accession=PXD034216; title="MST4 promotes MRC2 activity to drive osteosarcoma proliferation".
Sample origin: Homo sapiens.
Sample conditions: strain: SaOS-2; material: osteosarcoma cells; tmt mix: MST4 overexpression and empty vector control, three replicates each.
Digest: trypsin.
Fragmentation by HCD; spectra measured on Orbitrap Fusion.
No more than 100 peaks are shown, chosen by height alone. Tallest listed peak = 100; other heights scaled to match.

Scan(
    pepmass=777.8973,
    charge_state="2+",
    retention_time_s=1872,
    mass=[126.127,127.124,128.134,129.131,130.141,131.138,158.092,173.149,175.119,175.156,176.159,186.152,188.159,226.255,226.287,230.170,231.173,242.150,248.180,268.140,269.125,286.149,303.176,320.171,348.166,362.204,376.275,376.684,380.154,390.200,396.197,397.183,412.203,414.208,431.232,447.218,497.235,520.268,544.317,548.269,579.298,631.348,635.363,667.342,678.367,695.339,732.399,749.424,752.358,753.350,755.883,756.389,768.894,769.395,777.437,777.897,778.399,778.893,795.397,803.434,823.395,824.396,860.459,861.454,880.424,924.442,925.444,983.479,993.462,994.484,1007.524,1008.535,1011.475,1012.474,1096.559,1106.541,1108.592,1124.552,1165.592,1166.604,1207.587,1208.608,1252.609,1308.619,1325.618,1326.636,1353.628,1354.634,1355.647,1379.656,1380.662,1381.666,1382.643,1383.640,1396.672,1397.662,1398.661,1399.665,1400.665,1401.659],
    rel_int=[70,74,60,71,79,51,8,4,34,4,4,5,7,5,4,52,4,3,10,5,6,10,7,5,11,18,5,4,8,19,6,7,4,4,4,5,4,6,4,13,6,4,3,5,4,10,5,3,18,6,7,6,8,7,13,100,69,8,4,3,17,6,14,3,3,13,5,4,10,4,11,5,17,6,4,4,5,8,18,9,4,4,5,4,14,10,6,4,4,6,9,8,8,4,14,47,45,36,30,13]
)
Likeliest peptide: [+229.1629]-C[+57.0215]GTFGATSLQQR (confidence 0.99)
Elemental formula: C62[13C]4H108N19[15N]O21S
Precursor error: -1.5 ppm
Share of listed intensity explained: 70%
Backbone bonds with an ion: 11 of 11
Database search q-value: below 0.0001
From protein: Dynein axonemal assembly factor 10 (DNAAF10, Q96MX6)
Residues: 70-81
Protein's organism: Homo sapiens
Measured neutral mass: 1553.780 Da
Residues the ladder does not order: none
Fragment ions:
126.127,tag reporter
127.124,tag reporter
128.134,tag reporter
129.131,tag reporter
130.141,tag reporter
131.138,tag reporter
158.092,y1-17
175.119,y1
230.170,whole tag
231.173,whole tag M+1
242.150,internal LQ
286.149,y2-17
303.176,y2
362.204,a1
390.200,b1
414.208,y3-17
431.232,y3
447.218,b2
520.268,a3
544.317,y4
548.269,b3
631.348,y5
667.342,a4
695.339,b4
732.399,y6
752.358,b5
768.894,precursor-18^2+
769.395,precursor-18^2+ M+1
777.897,precursor^2+
778.399,precursor^2+ M+1
795.397,a6
803.434,y7
823.395,b6
824.396,b6 M+1
860.459,y8
924.442,b7
925.444,b7 M+1
983.479,a8
993.462,b8-18
1007.524,y9
1008.535,y9 M+1
1011.475,b8
1012.474,b8 M+1
1096.559,a9
1106.541,b9-18
1124.552,b9
1165.592,y11
1166.604,y11 M+1
1252.609,b10
1380.662,b11
1381.666,b11 M+1